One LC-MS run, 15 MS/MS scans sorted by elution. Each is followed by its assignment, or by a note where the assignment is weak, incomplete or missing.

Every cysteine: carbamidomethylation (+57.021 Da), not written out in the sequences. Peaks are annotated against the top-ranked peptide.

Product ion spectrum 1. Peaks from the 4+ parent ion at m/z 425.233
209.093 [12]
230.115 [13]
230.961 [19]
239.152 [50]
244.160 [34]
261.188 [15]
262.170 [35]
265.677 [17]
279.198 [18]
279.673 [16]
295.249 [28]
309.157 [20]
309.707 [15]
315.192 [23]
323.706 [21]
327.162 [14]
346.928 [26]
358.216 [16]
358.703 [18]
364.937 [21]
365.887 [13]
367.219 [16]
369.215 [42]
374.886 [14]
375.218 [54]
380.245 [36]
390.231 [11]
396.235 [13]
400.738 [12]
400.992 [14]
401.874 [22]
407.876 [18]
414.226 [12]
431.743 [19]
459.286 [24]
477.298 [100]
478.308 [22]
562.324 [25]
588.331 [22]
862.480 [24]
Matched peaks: 230.115 int. TQ, 239.152 y4++, 261.188 y2-H2O+, 262.170 y2-NH3+, 279.198 y2+, 295.249 b2+, 323.706 b6-H3PO4++, 367.219 b7-H3PO4++, 380.245 y3+, 400.738 p-H3PO4++++, 400.992 p-H3PO4++++ isotope, 407.876 b10+++, 431.743 b8-H3PO4++, 459.286 y4-H2O+, 477.298 y4+, 562.324 b10-H3PO4++, 588.331 y5-H2O+, 862.480 b8-H3PO4+
Ranked matches:
1. R(+6.02)K(+4.03)PS(+79.97)NASEK(+4.03)EPTQK(+4.03)	0.75
2. R(+6.02)K(+4.03)PSNAS(+79.97)EK(+4.03)EPTQK(+4.03)	0.25
The peaks do not settle the modification site.
From protein: SAM and SH3 domain-containing protein 3 (SASH3, O75995); Protein positions: 4-17; Neutral mass: 1696.903 Da

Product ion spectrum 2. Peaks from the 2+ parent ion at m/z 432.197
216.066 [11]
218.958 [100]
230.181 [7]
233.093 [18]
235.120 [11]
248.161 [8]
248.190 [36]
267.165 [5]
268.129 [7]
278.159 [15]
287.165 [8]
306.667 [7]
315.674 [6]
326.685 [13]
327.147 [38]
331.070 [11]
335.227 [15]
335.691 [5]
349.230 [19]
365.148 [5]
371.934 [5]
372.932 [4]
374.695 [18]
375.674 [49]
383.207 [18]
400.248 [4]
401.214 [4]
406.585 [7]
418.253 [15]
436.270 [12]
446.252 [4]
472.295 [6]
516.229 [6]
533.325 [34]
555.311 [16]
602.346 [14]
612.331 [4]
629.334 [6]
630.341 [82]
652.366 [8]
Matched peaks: 230.181 y2-H2O+, 233.093 b2-H3PO4+, 248.190 y2+, 267.165 y5++, 331.070 b2+, 335.227 y3+, 383.207 p-H3PO4++, 436.270 y4+, 533.325 y5+, 602.346 y6-H3PO4+
Ranked matches:
1. YS(+79.97)PTSPK(+4.03)	0.99
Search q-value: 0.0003; From protein: DNA-directed RNA polymerase II subunit RPB1 (POLR2A, P24928); Neutral mass: 862.379 Da

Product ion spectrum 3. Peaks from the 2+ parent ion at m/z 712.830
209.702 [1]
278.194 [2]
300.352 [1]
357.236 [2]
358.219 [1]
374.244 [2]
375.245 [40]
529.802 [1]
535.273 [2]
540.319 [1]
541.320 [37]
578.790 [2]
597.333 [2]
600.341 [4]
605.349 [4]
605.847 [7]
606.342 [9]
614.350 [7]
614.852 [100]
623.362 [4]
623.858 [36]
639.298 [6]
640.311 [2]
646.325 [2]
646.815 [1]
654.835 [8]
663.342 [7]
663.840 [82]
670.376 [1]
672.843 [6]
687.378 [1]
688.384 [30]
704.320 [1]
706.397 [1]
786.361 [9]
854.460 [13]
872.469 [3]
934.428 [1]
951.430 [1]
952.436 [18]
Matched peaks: 278.194 y2+, 357.236 y3-H2O+, 358.219 y3-NH3+, 375.245 y3+, 535.273 y9-H3PO4++, 541.320 y5-H3PO4+, 578.790 y10-H3PO4++, 605.349 b6+, 639.298 y5+, 663.840 p-H3PO4++, 688.384 b7-H3PO4+, 704.320 p-NH3++, 786.361 b7+, 952.436 b9-H3PO4+
Ranked matches:
1. GLSGQR(+6.02)T(+79.97)PS(+79.97)PPR(+6.02)	0.99
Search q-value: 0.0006; From protein: Rootletin (CROCC, Q5TZA2); Protein positions: 486-497; Neutral mass: 1423.645 Da

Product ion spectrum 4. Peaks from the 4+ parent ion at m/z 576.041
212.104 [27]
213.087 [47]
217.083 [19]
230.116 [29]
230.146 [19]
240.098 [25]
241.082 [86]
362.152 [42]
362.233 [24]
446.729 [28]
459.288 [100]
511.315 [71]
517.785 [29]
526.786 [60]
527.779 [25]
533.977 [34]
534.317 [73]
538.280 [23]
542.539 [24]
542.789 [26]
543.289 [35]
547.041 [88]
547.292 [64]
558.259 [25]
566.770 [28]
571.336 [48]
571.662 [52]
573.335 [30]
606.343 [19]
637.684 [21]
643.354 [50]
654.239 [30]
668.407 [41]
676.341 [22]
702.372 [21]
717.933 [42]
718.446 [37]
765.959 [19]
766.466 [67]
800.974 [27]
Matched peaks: 230.116 a2+, 230.146 y4++, 240.098 b2-H2O+, 241.082 b2-NH3+, 362.233 y3+, 459.288 y4+, 511.315 y13+++, 573.335 y5+, 668.407 y11++, 702.372 y6+, 717.933 y12++, 766.466 y13++, 800.974 y14-H3PO4++
Ranked matches:
1. QEESES(+79.97)PVER(+6.02)PLK(+4.03)ENPPNK(+4.03)	0.80
2. QEES(+79.97)ESPVER(+6.02)PLK(+4.03)ENPPNK(+4.03)	0.05
The peaks do not settle the modification site.
From protein: SRSF protein kinase 1 (SRPK1, Q96SB4); Protein positions: 306-324; Neutral mass: 2300.135 Da

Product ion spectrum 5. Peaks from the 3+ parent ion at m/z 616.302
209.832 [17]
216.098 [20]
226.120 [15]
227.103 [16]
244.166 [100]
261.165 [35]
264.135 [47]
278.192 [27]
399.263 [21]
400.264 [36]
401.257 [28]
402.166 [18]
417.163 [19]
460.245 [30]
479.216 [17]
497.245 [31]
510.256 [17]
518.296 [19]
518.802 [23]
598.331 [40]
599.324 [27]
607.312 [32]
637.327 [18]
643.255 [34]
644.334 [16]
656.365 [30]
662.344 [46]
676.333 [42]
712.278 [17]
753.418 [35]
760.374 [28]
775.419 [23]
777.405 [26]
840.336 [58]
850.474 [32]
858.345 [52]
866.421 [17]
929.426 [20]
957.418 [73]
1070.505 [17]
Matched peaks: 226.120 y2-H2O+, 227.103 y2-NH3+, 402.166 int. GENT, 417.163 b3+, 479.216 b8++, 643.255 b5+, 712.278 b6-H2O+, 760.374 b7-H3PO4+, 777.405 y7+, 840.336 b7-H2O+, 858.345 b7+, 866.421 b15++, 929.426 a8+, 957.418 b8+, 1070.505 b9+
Ranked matches:
1. SR(+6.02)S(+79.97)PESQVIGENTK(+4.03)QP	0.70
Neutral mass: 1845.884 Da

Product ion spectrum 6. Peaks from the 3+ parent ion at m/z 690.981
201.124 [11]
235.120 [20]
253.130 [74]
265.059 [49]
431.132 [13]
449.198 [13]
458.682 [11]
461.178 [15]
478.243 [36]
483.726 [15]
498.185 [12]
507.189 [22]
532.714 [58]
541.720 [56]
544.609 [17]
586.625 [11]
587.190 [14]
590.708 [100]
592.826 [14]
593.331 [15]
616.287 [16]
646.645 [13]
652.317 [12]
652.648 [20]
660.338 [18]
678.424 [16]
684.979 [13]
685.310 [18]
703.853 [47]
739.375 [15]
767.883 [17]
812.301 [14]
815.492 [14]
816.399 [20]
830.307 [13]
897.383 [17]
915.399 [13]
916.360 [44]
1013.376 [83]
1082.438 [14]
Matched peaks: 660.338 y13++, 678.424 y6+, 684.979 p-H2O+++, 685.310 p-NH3+++, 703.853 y14++, 739.375 y15++, 767.883 y16++, 815.492 y7+
Ranked matches:
1. QS(+79.97)SGPGASSGTSGDHGELVVR(+6.02)	0.50
2. QSS(+79.97)GPGASSGTSGDHGELVVR(+6.02)	0.40
The peaks do not settle the modification site.
From protein: Isoform 3 of Elongation factor 1-delta (EEF1D, P29692-3); Protein positions: 39-59; Neutral mass: 2069.921 Da

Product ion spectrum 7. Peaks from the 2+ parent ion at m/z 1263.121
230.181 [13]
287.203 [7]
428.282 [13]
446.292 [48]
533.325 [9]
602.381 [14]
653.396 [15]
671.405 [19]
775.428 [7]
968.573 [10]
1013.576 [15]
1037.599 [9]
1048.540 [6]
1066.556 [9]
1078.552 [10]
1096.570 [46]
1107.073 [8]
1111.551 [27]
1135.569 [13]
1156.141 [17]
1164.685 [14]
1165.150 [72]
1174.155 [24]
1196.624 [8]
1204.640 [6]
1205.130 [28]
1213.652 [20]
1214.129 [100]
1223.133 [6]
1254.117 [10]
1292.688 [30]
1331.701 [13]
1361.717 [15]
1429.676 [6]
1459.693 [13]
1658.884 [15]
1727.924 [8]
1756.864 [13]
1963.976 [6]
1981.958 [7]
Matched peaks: 230.181 int. PK(+4.03), 287.203 int. GPK(+4.03), 428.282 y4-H2O+, 446.292 y4+, 533.325 y5+, 602.381 b6+, 671.405 b7-H3PO4+, 775.428 y7+, 968.573 b10-H3PO4+, 1048.540 b10-H2O+, 1066.556 b10+, 1078.552 y10-H2O+, 1096.570 y10+, 1107.073 y21-H3PO4++, 1135.569 b11-H3PO4+, 1214.129 p-H3PO4++, 1254.117 p-H2O++, 1292.688 y12+, 1331.701 b13-H3PO4+, 1361.717 y13-H3PO4+, 1429.676 b13+, 1459.693 y13+, 1658.884 y16-H3PO4+, 1756.864 y16+, 1981.958 b19-H3PO4+
Ranked matches:
1. TLTGPK(+4.03)S(+79.97)PTVS(+79.97)PVPSHNQSPPTK(+4.03)	0.80
2. TLT(+79.97)GPK(+4.03)SPTVS(+79.97)PVPSHNQSPPTK(+4.03)	0.05
The peaks do not settle the modification site.
From protein: Centrosomal protein of 120 kDa (CEP120, Q8N960); Protein positions: 374-396; Neutral mass: 2524.227 Da

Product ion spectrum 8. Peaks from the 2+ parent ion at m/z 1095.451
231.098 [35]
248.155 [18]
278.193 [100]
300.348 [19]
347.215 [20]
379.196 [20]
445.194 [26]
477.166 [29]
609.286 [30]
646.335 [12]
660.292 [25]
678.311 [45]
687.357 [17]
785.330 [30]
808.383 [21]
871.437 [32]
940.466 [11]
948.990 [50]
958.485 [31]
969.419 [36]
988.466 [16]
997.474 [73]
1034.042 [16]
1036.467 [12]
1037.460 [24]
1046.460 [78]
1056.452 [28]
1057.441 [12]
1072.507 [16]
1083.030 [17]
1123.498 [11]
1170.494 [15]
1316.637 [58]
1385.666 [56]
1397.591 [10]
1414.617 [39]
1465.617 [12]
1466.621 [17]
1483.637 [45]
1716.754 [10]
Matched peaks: 231.098 b2+, 248.155 int. DK(+4.03), 278.193 y2+, 347.215 y3-H3PO4+, 379.196 int. MDK(+4.03), 445.194 y3+, 477.166 b4+, 609.286 b5+, 678.311 b6-H3PO4+, 687.357 y6-H3PO4+, 785.330 y6+, 808.383 y14-H3PO4++, 871.437 y8-H3PO4+, 969.419 y8+, 1036.467 b9-H3PO4+, 1046.460 p-H3PO4++, 1056.452 y9+, 1072.507 y10-H3PO4+, 1123.498 b10-H3PO4+, 1170.494 y10+, 1316.637 y12-H3PO4+, 1397.591 y12-NH3+, 1414.617 y12+, 1483.637 y13-H3PO4+
Ranked matches:
1. TEMDK(+4.03)S(+79.97)PFNSPSPQDS(+79.97)PR(+6.02)	0.99
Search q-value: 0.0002; From protein: Nuclear factor 1 C-type (NFIC, P08651); Protein positions: 328-345; Neutral mass: 2188.887 Da

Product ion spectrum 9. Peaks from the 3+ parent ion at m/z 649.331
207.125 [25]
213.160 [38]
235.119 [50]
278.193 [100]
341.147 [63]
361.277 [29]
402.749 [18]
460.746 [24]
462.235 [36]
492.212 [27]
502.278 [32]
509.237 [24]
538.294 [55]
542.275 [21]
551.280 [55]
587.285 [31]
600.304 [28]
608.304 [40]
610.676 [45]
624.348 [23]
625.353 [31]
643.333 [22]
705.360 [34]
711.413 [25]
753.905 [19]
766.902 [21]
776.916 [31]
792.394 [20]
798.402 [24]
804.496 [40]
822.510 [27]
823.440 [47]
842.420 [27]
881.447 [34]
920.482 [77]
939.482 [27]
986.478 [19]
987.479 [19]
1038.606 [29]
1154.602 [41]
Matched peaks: 341.147 int. PDQ, 361.277 y3+, 460.746 y8++, 502.278 int. PAVPH, 509.237 int. PDQPA, 608.304 int. PDQPAV, 643.333 p-H2O+++, 766.902 y14-NH3++, 792.394 b8+, 822.510 y8-H3PO4+, 823.440 y7+, 881.447 y16++, 920.482 y8+, 1154.602 y10+
Ranked matches:
1. SPPDQPAVPHPPPST(+79.97)PIK(+4.03)	0.45
2. SPPDQPAVPHPPPS(+79.97)TPIK(+4.03)	0.35
The peaks do not settle the modification site.
Neutral mass: 1944.971 Da

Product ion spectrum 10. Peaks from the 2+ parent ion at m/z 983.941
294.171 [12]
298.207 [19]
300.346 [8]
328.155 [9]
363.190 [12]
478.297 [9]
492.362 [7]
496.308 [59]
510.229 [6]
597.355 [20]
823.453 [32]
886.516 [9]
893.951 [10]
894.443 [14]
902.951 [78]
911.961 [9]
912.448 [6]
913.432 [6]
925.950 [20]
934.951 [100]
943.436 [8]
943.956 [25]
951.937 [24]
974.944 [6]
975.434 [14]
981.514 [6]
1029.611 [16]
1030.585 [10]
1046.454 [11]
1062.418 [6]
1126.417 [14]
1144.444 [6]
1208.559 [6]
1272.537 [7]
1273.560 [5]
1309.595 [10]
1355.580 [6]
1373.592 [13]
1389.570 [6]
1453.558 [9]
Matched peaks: 294.171 b2+, 298.207 y2+, 363.190 b3-H3PO4+, 478.297 y4-H2O+, 496.308 y4+, 510.229 b4-H3PO4+, 597.355 y5+, 823.453 y7+, 934.951 p-H3PO4++, 951.937 p-CH4SO++, 974.944 p-H2O++, 975.434 p-NH3++, 981.514 y9+, 1046.454 b9-H3PO4+, 1126.417 b9-H2O+, 1272.537 b11-H3PO4+, 1373.592 b12-H3PO4+, 1453.558 b12-H2O+
Ranked matches:
1. R(+6.02)MS(+79.97)M(+15.99)YSQGTPETPTFK(+4.03)	0.85
2. R(+6.02)MSM(+15.99)YS(+79.97)QGTPETPTFK(+4.03)	0.10
The peaks do not settle the modification site.
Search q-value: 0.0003; From protein: Rho family-interacting cell polarization regulator 2 (RIPOR2, Q9Y4F9); Protein positions: 339-354; Neutral mass: 1965.867 Da

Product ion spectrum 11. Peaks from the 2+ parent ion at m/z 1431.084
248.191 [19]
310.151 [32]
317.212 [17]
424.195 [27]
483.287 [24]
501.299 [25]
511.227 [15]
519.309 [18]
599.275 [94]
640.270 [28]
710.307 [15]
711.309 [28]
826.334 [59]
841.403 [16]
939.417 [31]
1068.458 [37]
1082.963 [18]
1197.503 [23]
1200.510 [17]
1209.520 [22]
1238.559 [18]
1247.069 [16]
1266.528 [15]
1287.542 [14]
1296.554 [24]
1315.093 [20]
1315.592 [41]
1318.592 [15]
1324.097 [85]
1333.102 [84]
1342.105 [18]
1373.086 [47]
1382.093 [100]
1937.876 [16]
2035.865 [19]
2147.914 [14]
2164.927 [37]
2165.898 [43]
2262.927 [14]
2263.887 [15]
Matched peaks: 248.191 y2+, 310.151 b3+, 317.212 y3-H3PO4+, 424.195 b4+, 501.299 y5-H3PO4+, 511.227 b5+, 599.275 y5+, 640.270 b6+, 710.307 y6-H2O+, 711.309 b7+, 826.334 b8+, 841.403 y7+, 939.417 b9+, 1068.458 b10+, 1082.963 b19-H3PO4++, 1197.503 b11+, 1266.528 b12-H3PO4+, 1382.093 p-H3PO4++, 2035.865 b18-H3PO4+, 2164.927 b19-H3PO4+
Ranked matches:
1. TAHNSEADLEES(+79.97)FNEHELEPSS(+79.97)PK(+4.03)	0.85
2. TAHNSEADLEES(+79.97)FNEHELEPS(+79.97)SPK(+4.03)	0.15
The peaks do not settle the modification site.
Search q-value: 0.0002; From protein: PHD finger protein 6 (PHF6, Q8IWS0); Protein positions: 134-157; Neutral mass: 2860.153 Da

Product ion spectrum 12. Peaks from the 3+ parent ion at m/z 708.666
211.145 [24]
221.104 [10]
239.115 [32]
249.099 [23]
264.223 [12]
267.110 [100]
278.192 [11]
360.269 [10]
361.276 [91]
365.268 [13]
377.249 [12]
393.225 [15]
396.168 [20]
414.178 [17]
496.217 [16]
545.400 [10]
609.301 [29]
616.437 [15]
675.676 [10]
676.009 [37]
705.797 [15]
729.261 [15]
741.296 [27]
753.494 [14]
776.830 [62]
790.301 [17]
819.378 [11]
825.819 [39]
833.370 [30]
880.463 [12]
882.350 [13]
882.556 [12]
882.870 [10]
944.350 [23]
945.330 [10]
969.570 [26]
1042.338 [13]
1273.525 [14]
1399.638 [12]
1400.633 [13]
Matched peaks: 211.145 int. IP, 239.115 a2+, 249.099 b2-H2O+, 264.223 y2+, 267.110 b2+, 361.276 y3+, 377.249 y7++, 393.225 int. HAAI, 396.168 b3-H2O+, 414.178 b3+, 545.400 y5+, 616.437 y6+, 676.009 p-H3PO4+++, 705.797 b12-H3PO4++, 729.261 b6-H3PO4+, 753.494 y7+, 776.830 b14-H3PO4++, 790.301 b13++, 825.819 b14++, 833.370 b15-H3PO4++, 880.463 y16-H3PO4++, 969.570 y9+, 1042.338 b8+, 1273.525 b11-H3PO4+
Ranked matches:
1. HEFMS(+79.97)DTNLSEHAAIPLK(+4.03)	0.80
2. HEFMSDT(+79.97)NLSEHAAIPLK(+4.03)	0.20
The peaks do not settle the modification site.
From protein: Dedicator of cytokinesis protein 2 (DOCK2, Q92608); Protein positions: 1727-1744; Neutral mass: 2122.976 Da

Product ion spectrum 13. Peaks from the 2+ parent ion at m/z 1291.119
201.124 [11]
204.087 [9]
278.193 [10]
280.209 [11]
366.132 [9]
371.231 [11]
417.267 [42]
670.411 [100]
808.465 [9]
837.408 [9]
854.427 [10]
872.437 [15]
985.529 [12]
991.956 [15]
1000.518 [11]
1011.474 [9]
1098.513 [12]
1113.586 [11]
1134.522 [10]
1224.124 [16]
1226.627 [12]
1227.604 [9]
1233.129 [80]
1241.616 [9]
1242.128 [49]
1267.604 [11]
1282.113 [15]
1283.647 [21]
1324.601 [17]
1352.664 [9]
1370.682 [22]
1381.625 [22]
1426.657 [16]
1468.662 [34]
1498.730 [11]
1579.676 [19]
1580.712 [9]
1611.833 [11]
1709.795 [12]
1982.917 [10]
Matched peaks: 201.124 b2+, 280.209 y2+, 371.231 b4+, 417.267 y3+, 670.411 y6+, 837.408 y7+, 854.427 b9-H2O+, 872.437 b9+, 985.529 b10+, 991.956 y19++, 1000.518 y10-H3PO4+, 1011.474 y9+, 1098.513 y10+, 1113.586 b11+, 1134.522 y22++, 1226.627 y12-H3PO4+, 1242.128 p-H3PO4++, 1282.113 p-H2O++, 1283.647 y13-H3PO4+, 1324.601 y12+, 1370.682 y14-H3PO4+, 1381.625 y13+, 1468.662 y14+, 1498.730 y15-H3PO4+, 1579.676 y15-NH3+, 1611.833 y16-H3PO4+, 1709.795 y16+, 1982.917 y19+
Ranked matches:
1. SLLGLDSGELQSGPESSSS(+79.97)PGVHVR(+6.02)	0.95
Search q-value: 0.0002; From protein: Tuberin (TSC2, P49815); Protein positions: 1079-1103; Neutral mass: 2580.223 Da

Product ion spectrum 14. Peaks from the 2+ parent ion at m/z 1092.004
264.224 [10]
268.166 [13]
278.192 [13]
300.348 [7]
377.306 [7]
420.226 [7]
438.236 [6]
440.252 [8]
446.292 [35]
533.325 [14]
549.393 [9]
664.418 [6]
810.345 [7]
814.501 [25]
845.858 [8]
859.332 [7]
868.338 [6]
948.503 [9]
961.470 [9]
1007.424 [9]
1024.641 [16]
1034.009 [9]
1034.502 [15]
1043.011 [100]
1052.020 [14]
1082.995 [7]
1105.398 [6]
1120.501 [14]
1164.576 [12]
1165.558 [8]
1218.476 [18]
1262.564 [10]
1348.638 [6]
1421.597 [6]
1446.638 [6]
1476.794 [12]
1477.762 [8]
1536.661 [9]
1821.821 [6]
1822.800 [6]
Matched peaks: 264.224 y2+, 377.306 y3+, 549.393 y5+, 664.418 y6+, 859.332 b15-H2O++, 868.338 b15++, 948.503 y8-NH3+, 1007.424 b10-H3PO4+, 1043.011 p-H3PO4++, 1082.995 p-H2O++, 1105.398 b10+, 1120.501 b11-H3PO4+, 1218.476 b11+, 1421.597 b13-H3PO4+, 1821.821 b17-H3PO4+
Ranked matches:
1. R(+6.02)GTGQS(+79.97)DDSDIWDDTALIK(+4.03)	0.50
2. R(+6.02)GTGQSDDS(+79.97)DIWDDTALIK(+4.03)	0.20
3. R(+6.02)GT(+79.97)GQSDDSDIWDDTALIK(+4.03)	0.20
The peaks do not settle the modification site.
From protein: Survival motor neuron protein (SMN1, Q16637); Protein positions: 23-41; Neutral mass: 2181.993 Da

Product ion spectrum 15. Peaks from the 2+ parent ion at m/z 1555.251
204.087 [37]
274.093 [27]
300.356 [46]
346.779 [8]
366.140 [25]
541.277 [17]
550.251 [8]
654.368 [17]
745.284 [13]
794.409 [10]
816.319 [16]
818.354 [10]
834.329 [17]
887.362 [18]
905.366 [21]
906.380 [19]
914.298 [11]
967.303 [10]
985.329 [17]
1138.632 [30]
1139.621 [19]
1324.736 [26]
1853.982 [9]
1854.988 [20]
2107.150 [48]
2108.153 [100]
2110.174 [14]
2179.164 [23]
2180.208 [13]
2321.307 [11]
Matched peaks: 541.277 y5+, 654.368 y6+, 834.329 b9-H3PO4+, 905.366 b10-H3PO4+, 914.298 b9-H2O+, 985.329 b10-H2O+, 1138.632 y11+, 1324.736 y13+, 1853.982 y18+, 1854.988 y18+ isotope, 2107.150 y21+, 2108.153 y21+ isotope
Ranked matches:
1. S(+79.97)M(+15.99)SETGTAAAPGVSSELLSVAAQTLLSSDTK(+4.03)	0.35
2. SM(+15.99)S(+79.97)ETGTAAAPGVSSELLSVAAQTLLSSDTK(+4.03)	0.10
3. SM(+15.99)SETGT(+79.97)AAAPGVSSELLSVAAQTLLSSDTK(+4.03)	0.05
4. SM(+15.99)SET(+79.97)GTAAAPGVSSELLSVAAQTLLSSDTK(+4.03)	0.05
The peaks do not settle the modification site.
Neutral mass: 3108.487 Da

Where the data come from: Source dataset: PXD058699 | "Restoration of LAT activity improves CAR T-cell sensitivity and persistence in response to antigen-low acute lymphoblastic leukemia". The sample was obtained from Homo sapiens. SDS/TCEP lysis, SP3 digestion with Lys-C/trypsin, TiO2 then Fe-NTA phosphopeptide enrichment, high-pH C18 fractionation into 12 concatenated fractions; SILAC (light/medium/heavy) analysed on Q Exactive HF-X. Experimental condition: strain: Jurkat (CD22BBz CAR clone) co-incubated with NALM6; material: cells; time: 15 min co-incubation; extract: phosphopeptides (TiO2 and Fe-NTA enrichment); fraction: high pH fraction 11. Digestion enzyme: trypsin. Run on Q Exactive HF-X, fragmented with HCD.